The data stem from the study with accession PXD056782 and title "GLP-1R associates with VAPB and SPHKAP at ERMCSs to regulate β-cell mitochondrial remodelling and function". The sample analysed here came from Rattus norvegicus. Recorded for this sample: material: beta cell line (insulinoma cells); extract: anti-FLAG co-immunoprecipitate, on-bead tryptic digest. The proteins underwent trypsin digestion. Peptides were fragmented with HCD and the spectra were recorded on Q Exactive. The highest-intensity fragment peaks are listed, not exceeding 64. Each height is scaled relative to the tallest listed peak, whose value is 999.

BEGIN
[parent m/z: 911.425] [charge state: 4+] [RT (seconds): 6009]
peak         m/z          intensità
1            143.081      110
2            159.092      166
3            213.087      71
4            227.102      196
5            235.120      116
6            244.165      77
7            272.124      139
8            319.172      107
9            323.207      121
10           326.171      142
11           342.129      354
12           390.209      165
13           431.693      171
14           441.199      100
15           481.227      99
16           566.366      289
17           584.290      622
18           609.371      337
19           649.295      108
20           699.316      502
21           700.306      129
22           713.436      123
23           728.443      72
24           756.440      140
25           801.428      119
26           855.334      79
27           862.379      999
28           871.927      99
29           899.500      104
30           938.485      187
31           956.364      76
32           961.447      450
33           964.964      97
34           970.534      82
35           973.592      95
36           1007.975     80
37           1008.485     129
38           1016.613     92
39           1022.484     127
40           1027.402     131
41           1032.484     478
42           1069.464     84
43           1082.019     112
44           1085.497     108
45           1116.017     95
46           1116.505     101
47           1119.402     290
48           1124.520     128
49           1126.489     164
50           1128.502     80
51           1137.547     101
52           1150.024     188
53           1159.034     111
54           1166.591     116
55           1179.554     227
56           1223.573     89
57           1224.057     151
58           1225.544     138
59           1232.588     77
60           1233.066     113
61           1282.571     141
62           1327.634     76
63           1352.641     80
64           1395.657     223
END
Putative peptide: (carb)-VEMEDAHTAVVGIPHGLEDWSFFAVYDGHAGSR
Confidence: 0.75
Peak identities: [(143.08, "b1"), (159.09, "imm. W"), (235.12, "internal PH"), (272.12, "b2"), (319.17, "y3"), (390.21, "y4"), (431.69, "y8(2+)"), (481.23, "y9(2+)"), (584.29, "y6"), (649.30, "internal PHGLED"), (699.32, "y7"), (855.33, "b7"), (862.38, "y8"), (961.45, "y9"), (964.96, "b18(2+)"), (1022.48, "b19(2+)"), (1032.48, "y10"), (1124.52, "y20(2+)"), (1126.49, "b10"), (1150.02, "b21-H2O(2+)"), (1159.03, "b21(2+)"), (1179.55, "y11"), (1225.54, "b11"), (1282.57, "b12"), (1395.66, "b13")]